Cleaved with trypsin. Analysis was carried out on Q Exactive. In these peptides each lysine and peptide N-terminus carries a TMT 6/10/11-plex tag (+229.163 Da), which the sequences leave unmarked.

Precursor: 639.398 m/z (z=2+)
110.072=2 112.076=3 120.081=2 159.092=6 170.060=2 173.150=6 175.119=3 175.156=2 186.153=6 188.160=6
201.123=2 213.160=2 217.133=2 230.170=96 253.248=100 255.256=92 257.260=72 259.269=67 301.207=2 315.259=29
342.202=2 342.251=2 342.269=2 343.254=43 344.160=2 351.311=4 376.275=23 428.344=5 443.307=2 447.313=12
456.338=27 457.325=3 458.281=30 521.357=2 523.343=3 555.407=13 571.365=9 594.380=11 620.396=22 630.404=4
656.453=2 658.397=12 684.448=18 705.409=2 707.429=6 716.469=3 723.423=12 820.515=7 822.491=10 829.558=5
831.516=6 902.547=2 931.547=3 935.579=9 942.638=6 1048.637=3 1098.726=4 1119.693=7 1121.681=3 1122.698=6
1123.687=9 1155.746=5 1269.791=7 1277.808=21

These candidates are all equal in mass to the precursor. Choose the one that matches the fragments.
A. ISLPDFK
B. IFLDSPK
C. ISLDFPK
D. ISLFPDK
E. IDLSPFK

E (IDLSPFK). For the b and y ions, the match counts are 3 for A, 2 for B, 4 for C, 2 for D and 9 for E.

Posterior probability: 0.99
Peak annotations: immonium F 120.081, intact tag 230.170, a1 315.259, b1 343.254, y1 376.275, b2 458.281, y2 523.343, b3 571.365, y3 620.396, a4 630.404, b4 658.397, y4 707.429, y5 820.515
Probable co-eluting peptide: LIVEFAK, 2+, precursor 639.42. Ions: y2 447.313, b2 456.338, b3 555.407, y3 594.380, b4 684.448, y4 723.423, y5 822.491, b5 831.516, y6 935.579